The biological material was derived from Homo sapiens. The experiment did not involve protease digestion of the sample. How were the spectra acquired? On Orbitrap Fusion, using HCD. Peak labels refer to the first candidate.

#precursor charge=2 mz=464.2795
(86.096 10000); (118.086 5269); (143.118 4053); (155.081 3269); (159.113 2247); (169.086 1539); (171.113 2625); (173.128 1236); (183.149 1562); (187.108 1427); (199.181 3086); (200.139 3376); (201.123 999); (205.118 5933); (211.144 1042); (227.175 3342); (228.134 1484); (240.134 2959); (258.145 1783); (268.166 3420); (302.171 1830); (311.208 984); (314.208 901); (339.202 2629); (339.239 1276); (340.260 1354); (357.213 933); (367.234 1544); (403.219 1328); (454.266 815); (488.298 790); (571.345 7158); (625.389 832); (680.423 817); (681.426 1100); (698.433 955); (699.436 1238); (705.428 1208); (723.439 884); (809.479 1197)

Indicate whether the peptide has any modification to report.
No reportable modification.

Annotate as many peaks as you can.
118.09 → y1+ +V
205.12 → y2+ +S
571.35 → y6+
171.11 → b2+ +GL
258.15 → b3+ +S
357.21 → b4+ +V
454.27 → b5+ +P
723.44 → b8+ +GLV
187.11 → y2-H2O+
240.13 → b3-H2O+
339.20 → b4-H2O+
705.43 → b8-H2O+
143.12 → a2+
155.08 → int(PG)
173.13 → int(LS-CO)
201.12 → int(LS)
268.17 → int(PGL)
367.23 → int(VPGL)
86.10 → imm(L/I)

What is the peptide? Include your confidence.
GLSVPGLVSV
How sure: 99%
Probable second peptide in the scan: ILLIGDPSV, charge 2, m/z 463.78; its peaks: b2+ 227.18, y3+ 302.17, b3+ 340.26, b6+ 625.39, b8+ 809.48